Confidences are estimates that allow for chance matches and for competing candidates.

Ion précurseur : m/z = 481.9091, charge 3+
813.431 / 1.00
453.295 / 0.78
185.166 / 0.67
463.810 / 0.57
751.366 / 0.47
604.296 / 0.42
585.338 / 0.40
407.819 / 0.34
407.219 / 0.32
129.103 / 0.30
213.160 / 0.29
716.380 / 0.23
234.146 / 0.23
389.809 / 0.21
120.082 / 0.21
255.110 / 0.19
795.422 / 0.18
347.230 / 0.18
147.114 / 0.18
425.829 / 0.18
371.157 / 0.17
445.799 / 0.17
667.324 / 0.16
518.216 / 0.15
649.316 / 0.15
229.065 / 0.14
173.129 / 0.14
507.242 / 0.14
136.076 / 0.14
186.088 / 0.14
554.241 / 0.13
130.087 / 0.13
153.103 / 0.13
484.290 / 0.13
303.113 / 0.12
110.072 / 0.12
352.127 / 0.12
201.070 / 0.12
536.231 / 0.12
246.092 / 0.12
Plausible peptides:
* MNGQSLPMTHSLK (0.99)
Modifications: none
Error: +3.1 ppm
Share of listed intensity explained: 38%
Cleavages seen: 8 of 12
Protein's organism: Homo sapiens
Measured neutral mass: 1442.705 Da
Residues the ladder does not order: M1-N2, Q4-L6, S11-L12
Peak assignments: 813.431 is y7; 585.338 is y5; 407.219 is y7 2+; 129.103 is y1-H2O; 716.380 is y6; 795.422 is y7-H2O; 347.230 is y3; 147.114 is y1; 667.324 is int(PMTHSL); 229.065 is b2-NH3; 554.241 is int(PMTHS); 130.087 is y1-NH3; 484.290 is y4; 303.113 is b3; 110.072 is immonium H; 246.092 is b2

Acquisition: organism=Homo sapiens. Ions fragmented via HCD.